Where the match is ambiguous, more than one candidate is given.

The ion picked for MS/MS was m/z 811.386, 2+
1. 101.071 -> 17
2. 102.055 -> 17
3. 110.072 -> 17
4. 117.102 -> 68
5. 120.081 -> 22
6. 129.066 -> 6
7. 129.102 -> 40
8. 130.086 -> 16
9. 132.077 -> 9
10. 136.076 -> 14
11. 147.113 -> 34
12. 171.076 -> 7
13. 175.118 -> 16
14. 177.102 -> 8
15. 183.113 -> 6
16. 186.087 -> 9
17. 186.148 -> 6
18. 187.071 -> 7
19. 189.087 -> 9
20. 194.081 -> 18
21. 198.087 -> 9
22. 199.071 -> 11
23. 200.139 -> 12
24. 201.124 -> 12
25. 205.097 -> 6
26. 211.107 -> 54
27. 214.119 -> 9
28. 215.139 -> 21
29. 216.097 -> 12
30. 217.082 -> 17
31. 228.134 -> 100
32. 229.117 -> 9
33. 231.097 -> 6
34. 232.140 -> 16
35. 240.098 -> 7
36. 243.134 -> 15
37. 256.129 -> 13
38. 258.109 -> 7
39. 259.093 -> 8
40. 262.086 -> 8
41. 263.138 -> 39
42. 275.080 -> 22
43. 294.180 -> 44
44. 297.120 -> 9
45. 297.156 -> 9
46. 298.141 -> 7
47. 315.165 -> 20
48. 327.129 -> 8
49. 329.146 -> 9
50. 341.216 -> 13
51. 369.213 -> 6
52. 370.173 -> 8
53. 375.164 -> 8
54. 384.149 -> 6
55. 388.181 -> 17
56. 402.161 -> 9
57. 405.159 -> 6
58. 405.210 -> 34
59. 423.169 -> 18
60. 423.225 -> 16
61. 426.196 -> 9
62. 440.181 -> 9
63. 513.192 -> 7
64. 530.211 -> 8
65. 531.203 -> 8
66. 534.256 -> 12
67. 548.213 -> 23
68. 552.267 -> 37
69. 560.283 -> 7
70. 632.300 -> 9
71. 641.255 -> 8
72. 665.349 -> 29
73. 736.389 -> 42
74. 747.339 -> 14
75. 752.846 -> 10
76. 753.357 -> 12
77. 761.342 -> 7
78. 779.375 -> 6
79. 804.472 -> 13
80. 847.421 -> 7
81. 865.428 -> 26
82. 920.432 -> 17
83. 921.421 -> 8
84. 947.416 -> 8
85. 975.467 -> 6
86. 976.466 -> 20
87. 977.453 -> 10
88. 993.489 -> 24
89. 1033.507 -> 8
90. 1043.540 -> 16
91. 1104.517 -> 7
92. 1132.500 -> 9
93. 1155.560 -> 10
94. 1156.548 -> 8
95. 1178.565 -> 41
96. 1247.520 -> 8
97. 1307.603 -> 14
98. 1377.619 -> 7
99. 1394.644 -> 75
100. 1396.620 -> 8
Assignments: 147.11 = y1, 294.18 = y2, 423.23 = y3, 552.27 = y4, 665.35 = y5, 736.39 = y6, 865.43 = y7, 993.49 = y8, 1178.57 = y10, 1307.60 = y11, 1394.64 = y12, 228.13 = b2, 315.17 = b3, 129.10 = y1-18, 130.09 = y1-17, 405.21 = y3-18, 534.26 = y4-18, 847.42 = y7-18, 975.47 = y8-18, 976.47 = y8-17, 1104.52 = y9-17, 1377.62 = y12-17, 752.85 = y13-18(2+), 211.11 = b2-17, 297.16 = b3-18, 298.14 = b3-17, 426.20 = b4-18, 200.14 = a2, 186.09 = GQ internal, 187.07 = EG internal, 189.09 = SE-28 internal, 198.09 = QS-18 internal, 199.07 = SE-18 internal, 215.14 = LE-28 internal, 216.10 = QS internal, 217.08 = SE internal, 231.10 = EE-28 internal, 240.10 = QE-18 internal, 243.13 = LE internal, 258.11 = QE internal, 259.09 = EE internal, 329.15 = QEA internal, 402.16 = QSEG internal, 101.07 = immonium Q, 102.06 = immonium E, 120.08 = immonium F
Likeliest peptide: VQSEGQQEALEEFK
Conf.: 99%
Modifications: none | Formula: C69H108N18O27 | Protein: Phospholipid-transporting ATPase ABCA3 (ABCA3, Q99758) | Order taken from the database: V1-Q2, G5-Q6

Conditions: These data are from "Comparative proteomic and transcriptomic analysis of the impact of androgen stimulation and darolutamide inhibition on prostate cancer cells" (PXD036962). Organism(s): Homo sapiens. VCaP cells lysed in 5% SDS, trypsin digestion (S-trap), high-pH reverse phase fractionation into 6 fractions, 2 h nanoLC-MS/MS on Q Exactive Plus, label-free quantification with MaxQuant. Sample details: strain: VCaP; material: prostate cancer cell line. Proteins were cut into peptides with trypsin. How were the spectra acquired? On Q Exactive Plus, using HCD.